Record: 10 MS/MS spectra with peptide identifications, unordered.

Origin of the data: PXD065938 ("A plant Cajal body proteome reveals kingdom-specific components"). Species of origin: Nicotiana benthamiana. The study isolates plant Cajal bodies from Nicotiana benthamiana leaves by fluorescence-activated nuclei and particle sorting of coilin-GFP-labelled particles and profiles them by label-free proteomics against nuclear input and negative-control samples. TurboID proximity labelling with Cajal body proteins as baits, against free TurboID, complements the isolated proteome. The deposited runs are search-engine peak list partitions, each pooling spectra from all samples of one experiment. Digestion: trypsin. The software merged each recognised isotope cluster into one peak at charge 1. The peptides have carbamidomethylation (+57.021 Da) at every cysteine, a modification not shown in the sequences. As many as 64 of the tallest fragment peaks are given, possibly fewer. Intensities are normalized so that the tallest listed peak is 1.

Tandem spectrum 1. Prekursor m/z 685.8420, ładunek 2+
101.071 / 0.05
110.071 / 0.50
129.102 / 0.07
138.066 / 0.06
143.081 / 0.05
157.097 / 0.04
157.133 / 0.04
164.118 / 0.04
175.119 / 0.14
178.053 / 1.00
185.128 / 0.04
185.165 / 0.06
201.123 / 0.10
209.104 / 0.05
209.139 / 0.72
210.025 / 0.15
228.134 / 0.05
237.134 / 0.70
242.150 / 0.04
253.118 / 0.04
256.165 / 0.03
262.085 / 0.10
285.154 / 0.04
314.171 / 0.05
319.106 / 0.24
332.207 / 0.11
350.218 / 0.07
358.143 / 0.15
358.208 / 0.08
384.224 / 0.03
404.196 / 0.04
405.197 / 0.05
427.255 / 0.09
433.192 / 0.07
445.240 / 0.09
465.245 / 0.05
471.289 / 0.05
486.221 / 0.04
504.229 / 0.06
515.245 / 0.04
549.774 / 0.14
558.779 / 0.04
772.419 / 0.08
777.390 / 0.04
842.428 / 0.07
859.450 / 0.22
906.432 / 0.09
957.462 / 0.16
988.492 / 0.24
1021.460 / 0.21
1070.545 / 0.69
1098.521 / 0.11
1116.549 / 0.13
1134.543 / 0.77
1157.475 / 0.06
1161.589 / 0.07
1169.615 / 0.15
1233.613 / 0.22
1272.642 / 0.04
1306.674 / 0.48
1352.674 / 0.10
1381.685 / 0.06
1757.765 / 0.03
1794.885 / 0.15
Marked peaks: 110.071: imm H | 175.119: y1 | 209.139: a2 | 237.134: b2 | 332.207: b3-H2O | 350.218: b3 | 465.245: b4 | 777.390: y6 | 906.432: y7 | 957.462: y8-CH4SO | 1021.460: y8 | 1070.545: y9-CH4SO | 1134.543: y9 | 1169.615: y10-CH4SO | 1233.613: y10
Putative peptide: HVIDENVM[Oxidation]LER, probability 0.99
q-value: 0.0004; Measured neutral mass: 1369.669 Da

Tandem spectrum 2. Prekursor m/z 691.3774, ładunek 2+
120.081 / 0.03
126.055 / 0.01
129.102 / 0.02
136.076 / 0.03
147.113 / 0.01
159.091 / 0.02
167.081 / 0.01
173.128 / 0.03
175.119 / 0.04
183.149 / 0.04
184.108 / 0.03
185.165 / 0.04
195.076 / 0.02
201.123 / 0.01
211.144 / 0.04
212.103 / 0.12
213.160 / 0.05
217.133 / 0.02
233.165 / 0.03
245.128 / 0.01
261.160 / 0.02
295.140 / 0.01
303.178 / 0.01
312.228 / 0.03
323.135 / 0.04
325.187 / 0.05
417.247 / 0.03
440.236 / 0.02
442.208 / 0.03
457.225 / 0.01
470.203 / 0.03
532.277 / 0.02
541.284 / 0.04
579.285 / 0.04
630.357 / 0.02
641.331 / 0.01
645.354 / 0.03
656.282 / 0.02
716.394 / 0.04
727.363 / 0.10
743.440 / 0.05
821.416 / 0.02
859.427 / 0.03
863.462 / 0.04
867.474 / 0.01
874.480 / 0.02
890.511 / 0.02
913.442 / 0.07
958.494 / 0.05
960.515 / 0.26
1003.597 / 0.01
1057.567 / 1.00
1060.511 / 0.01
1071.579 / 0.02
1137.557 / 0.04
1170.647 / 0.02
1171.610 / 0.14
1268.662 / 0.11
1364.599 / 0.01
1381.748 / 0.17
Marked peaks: 120.081: imm F | 175.119: y1 | 183.149: a2 | 184.108: internal-PN-CO | 211.144: b2 | 212.103: internal-PN | 217.133: internal-PF-CO | 245.128: internal-PF | 325.187: b3 | 417.247: y3 | 532.277: y4 | 641.331: internal-PPFAID | 645.354: y5 | 716.394: y6 | 863.462: y7 | 960.515: y8 | 1057.567: y9 | 1171.610: y10 | 1268.662: y11 | 1381.748: parent
Putative peptide: IPNPPFAIDLER, probability 0.99
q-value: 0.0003; Measured neutral mass: 1380.740 Da

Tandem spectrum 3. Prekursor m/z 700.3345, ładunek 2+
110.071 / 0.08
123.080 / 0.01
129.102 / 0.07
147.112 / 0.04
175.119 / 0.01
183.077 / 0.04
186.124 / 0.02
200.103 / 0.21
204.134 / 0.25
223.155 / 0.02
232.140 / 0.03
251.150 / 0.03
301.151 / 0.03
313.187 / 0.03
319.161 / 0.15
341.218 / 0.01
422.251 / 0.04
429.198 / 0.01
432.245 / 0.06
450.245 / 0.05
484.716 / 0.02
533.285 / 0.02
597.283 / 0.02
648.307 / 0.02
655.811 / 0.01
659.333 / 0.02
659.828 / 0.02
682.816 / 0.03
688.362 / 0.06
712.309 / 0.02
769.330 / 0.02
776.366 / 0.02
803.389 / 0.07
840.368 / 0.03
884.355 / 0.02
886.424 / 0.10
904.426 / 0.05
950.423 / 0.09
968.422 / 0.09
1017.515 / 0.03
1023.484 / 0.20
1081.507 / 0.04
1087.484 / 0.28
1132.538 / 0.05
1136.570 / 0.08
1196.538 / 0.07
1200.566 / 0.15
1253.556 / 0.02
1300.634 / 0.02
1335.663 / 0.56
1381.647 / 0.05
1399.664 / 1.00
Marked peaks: 110.071: imm H | 129.102: y1-H2O | 147.112: y1 | 183.077: b2-NH3 | 186.124: y2-H2O | 200.103: b2 | 204.134: y2 | 223.155: internal-LH-CO | 251.150: internal-LH | 301.151: y3-H2O | 313.187: b3 | 319.161: y3 | 422.251: a4 | 432.245: y4 | 450.245: b4 | 484.716: b9 2+ | 533.285: b5-CH4SO | 597.283: b5 | 648.307: b6-CH4SO | 655.811: y12-H2O 2+ | 688.362: y7 | 712.309: b6 | 769.330: b7 | 776.366: b8-CH4SO | 803.389: y8 | 840.368: b8 | 886.424: y9-CH4SO | 904.426: b9-CH4SO | 950.423: y9 | 968.422: b9 | 1017.515: b10-CH4SO | 1023.484: y10-CH4SO | 1081.507: b10 | 1087.484: y10 | 1132.538: b11-CH4SO | 1136.570: y11-CH4SO | 1196.538: b11 | 1200.566: y11 | 1253.556: b12 | 1399.664: parent
Putative peptide: AQLHM[Oxidation]DGAQIDGK, probability 0.99
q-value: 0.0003; Measured neutral mass: 1398.654 Da

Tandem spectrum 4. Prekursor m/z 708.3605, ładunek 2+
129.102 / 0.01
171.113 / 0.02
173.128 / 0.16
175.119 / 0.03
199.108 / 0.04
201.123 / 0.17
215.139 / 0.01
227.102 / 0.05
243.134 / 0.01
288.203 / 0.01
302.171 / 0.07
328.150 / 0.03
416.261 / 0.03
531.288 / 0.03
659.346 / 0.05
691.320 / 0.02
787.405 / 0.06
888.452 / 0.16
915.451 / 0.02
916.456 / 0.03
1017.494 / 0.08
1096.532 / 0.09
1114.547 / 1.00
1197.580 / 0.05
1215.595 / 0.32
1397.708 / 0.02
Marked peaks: 171.113: internal-TP-CO | 173.128: a2 | 175.119: y1 | 199.108: internal-TP | 201.123: b2 | 215.139: internal-IT | 227.102: internal-PE | 288.203: y2 | 302.171: b3 | 328.150: internal-TPE | 416.261: y3 | 531.288: y4 | 659.346: y5 | 787.405: y6 | 888.452: y7 | 1017.494: y8 | 1096.532: y9-H2O | 1114.547: y9 | 1197.580: y10-H2O | 1215.595: y10
Putative peptide: SITPETQQDQLR, probability 0.99
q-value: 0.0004; Measured neutral mass: 1414.706 Da

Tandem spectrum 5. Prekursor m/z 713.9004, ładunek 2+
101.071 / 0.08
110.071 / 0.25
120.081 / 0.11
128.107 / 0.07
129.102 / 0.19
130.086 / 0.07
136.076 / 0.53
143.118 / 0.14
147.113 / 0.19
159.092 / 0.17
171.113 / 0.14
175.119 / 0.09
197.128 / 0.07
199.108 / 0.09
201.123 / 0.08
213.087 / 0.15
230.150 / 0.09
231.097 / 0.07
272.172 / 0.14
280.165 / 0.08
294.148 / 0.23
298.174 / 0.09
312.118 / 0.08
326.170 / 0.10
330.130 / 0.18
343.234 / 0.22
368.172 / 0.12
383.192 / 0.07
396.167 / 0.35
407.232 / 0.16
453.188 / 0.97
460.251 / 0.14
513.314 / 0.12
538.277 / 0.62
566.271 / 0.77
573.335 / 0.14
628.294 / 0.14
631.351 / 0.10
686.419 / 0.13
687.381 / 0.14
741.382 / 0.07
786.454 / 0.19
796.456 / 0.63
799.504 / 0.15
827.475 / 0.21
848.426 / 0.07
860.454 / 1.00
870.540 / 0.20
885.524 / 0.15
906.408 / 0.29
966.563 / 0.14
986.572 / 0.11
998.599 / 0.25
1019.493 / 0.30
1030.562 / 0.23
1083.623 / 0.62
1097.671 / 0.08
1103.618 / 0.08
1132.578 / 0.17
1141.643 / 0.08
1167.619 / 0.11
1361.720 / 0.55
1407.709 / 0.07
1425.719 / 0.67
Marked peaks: 129.102: y1-H2O | 130.086: y1-NH3 | 147.113: y1 | 213.087: b2-H2O | 231.097: b2 | 326.170: b3-H2O | 343.234: y3 | 687.381: y6 | 786.454: y7 | 885.524: y8 | 986.572: y9 | 1083.623: y10
Putative peptide: ETLPTVVACIPVK, probability 0.90
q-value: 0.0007; Measured neutral mass: 1425.786 Da

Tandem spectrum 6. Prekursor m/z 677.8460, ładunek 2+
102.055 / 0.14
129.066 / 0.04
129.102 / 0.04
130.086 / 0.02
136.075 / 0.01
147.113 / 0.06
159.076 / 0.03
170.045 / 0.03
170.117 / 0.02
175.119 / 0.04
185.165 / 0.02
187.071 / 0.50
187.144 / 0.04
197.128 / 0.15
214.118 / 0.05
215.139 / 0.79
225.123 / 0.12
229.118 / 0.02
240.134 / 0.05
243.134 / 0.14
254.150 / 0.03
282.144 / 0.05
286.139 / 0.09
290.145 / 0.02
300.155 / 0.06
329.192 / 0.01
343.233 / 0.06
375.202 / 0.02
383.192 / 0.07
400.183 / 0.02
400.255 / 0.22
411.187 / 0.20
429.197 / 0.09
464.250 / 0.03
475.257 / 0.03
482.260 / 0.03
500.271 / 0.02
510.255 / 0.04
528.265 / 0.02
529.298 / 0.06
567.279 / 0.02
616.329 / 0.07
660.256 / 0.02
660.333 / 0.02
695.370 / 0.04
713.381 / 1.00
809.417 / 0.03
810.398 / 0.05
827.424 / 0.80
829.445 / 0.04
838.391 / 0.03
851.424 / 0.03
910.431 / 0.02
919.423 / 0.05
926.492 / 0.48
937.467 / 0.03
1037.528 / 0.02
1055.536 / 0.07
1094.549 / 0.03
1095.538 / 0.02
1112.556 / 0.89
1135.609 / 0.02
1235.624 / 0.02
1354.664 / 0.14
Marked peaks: 102.055: a1 | 129.102: y1-H2O | 130.086: y1-NH3 | 147.113: y1 | 159.076: internal-GE-CO | 187.071: internal-GE | 197.128: internal-PV | 214.118: internal-VN | 215.139: a2 | 225.123: b2-H2O | 229.118: internal-EV | 243.134: b2 | 254.150: internal-GPV | 282.144: b3-H2O | 286.139: internal-GEV | 300.155: b3 | 343.233: y3 | 383.192: internal-EGPV | 400.183: internal-GEVN | 400.255: y4 | 411.187: b4-H2O | 429.197: b4 | 500.271: a5 | 510.255: b5-H2O | 528.265: b5 | 529.298: y5 | 567.279: internal-PSEGPV | 616.329: y6 | 695.370: y7-H2O | 713.381: y7 | 809.417: y8-H2O | 810.398: y8-NH3 | 827.424: y8 | 926.492: y9 | 1037.528: y10-H2O | 1055.536: y10 | 1094.549: y11-H2O | 1095.538: y11-NH3 | 1112.556: y11
Putative peptide: EIGEVNPSEGPVK, probability 0.99
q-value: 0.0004; Measured neutral mass: 1353.677 Da

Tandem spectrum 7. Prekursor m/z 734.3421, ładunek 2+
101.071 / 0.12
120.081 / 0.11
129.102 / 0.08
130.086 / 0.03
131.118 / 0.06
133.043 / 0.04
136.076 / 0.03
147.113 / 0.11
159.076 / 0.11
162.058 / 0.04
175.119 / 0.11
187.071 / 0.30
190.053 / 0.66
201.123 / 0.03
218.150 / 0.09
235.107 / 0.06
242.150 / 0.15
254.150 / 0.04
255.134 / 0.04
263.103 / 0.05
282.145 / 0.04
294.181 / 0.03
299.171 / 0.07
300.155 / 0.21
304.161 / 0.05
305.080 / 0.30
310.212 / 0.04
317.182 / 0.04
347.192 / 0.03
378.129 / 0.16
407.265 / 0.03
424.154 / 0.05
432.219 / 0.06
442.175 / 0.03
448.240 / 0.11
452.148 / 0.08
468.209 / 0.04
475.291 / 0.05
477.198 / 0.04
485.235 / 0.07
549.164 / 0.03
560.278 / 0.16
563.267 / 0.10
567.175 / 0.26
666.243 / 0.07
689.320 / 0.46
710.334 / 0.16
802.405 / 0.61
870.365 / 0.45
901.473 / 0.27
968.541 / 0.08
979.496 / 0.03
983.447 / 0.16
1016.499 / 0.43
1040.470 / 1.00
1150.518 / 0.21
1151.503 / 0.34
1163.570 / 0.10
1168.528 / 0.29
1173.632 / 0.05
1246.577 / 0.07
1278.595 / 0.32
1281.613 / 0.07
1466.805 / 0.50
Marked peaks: 101.071: imm Q | 120.081: imm F | 129.102: y1-H2O | 130.086: y1-NH3 | 133.043: imm C(cam) | 147.113: y1 | 159.076: a2 | 187.071: b2 | 201.123: y2-NH3 | 218.150: y2 | 235.107: internal-FD-CO | 242.150: internal-LQ | 263.103: internal-FD | 282.145: b3-H2O | 299.171: internal-LQG | 300.155: b3 | 347.192: y3 | 448.240: y4 | 468.209: b5-NH3 | 485.235: b5 | 563.267: y5 | 710.334: y6 | 870.365: y7 | 983.447: y8 | 1040.470: y9 | 1150.518: y10-H2O | 1151.503: y10-NH3 | 1168.528: y10 | 1281.613: y11
Putative peptide: DALQGLCFDTEAK, probability 0.99
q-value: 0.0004; Measured neutral mass: 1466.670 Da

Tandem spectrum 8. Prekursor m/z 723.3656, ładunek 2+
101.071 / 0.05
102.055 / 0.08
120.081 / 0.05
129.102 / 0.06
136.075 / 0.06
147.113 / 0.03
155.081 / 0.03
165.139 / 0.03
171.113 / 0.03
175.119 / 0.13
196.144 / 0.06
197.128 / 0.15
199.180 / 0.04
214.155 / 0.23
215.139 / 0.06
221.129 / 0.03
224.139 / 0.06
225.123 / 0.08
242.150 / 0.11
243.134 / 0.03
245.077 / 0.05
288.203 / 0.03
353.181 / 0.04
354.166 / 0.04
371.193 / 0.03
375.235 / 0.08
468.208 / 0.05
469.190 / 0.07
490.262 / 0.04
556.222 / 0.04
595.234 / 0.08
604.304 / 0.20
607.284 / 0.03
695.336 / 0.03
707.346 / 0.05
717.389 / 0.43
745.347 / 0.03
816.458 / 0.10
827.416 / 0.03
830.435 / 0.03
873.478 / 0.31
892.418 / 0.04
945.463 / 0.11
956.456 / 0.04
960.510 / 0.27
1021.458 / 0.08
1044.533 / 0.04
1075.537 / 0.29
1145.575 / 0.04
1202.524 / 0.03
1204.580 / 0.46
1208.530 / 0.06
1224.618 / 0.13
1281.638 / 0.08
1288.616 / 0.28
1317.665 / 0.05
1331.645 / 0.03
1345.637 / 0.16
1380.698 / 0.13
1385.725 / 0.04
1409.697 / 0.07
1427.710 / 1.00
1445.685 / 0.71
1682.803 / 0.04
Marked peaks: 101.071: a1 | 102.055: imm E | 175.119: y1 | 214.155: a2 | 215.139: internal-LE-CO | 224.139: b2-H2O | 225.123: b2-NH3 | 242.150: b2 | 243.134: internal-LE | 245.077: internal-ED | 288.203: y2 | 353.181: b3-H2O | 354.166: b3-NH3 | 371.193: b3 | 375.235: y3 | 468.208: b4-H2O | 469.190: b4-NH3 | 490.262: y4 | 556.222: b5-NH3 | 604.304: y5 | 717.389: y6 | 816.458: y7 | 873.478: y8 | 960.510: y9 | 1075.537: y10 | 1204.580: y11 | 1317.665: y12
Putative peptide: QLEDSGVLNDSLR, probability 0.99
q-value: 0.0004; Measured neutral mass: 1444.717 Da

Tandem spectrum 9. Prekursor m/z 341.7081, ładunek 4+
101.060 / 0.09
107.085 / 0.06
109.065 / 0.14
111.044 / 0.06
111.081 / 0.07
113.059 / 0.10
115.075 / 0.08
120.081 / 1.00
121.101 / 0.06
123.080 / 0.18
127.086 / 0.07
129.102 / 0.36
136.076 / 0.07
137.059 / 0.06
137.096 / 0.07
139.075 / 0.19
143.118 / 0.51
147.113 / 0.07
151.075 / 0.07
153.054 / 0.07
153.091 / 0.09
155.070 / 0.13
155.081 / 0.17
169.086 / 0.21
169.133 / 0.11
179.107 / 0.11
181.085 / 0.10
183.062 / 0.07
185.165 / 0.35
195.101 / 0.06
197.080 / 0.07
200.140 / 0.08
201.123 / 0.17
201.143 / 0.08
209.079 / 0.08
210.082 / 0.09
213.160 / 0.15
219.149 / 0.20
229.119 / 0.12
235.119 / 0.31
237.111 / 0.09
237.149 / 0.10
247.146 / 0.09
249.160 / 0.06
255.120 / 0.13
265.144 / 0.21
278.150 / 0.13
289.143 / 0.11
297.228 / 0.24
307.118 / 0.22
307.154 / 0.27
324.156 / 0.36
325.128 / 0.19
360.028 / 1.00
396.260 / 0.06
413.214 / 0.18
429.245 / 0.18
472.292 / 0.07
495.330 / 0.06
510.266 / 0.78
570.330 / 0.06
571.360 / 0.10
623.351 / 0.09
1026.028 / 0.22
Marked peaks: 120.081: imm F | 129.102: y1-H2O | 143.118: a2 | 147.113: y1 | 396.260: b4 | 413.214: y3 | 472.292: internal-KPVF | 495.330: b5 | 510.266: y4 | 623.351: y5
Putative peptide: GIKPVFVIPHEK, probability 0.99
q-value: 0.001; Measured neutral mass: 1362.803 Da

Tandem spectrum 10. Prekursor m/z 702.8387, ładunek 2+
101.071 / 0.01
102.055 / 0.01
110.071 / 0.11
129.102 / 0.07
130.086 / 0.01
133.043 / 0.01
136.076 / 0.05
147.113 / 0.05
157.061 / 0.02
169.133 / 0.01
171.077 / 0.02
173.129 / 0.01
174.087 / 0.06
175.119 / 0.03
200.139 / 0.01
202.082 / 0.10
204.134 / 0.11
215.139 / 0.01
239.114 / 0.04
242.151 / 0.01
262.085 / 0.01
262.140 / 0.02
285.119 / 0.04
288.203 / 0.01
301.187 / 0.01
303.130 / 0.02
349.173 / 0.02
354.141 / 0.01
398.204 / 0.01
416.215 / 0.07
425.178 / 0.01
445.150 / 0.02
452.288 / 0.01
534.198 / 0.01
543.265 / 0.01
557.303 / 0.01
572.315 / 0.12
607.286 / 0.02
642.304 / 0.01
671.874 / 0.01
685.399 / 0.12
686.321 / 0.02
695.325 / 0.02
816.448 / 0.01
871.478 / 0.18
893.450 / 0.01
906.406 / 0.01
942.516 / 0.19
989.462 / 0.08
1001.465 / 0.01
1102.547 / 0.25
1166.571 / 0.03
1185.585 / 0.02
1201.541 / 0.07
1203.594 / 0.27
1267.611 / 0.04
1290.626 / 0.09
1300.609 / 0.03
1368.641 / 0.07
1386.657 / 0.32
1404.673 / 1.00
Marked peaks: 101.071: imm Q | 110.071: imm H | 129.102: y1-H2O | 130.086: y1-NH3 | 136.076: imm Y | 147.113: y1 | 239.114: b2 | 262.140: y2 | 349.173: y3 | 354.141: b3 | 893.450: b8 | 1166.571: y10 | 1267.611: y11 | 1404.673: parent
Putative peptide: HTDLNIQAYSDK, probability 0.90
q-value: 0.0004; Measured neutral mass: 1403.663 Da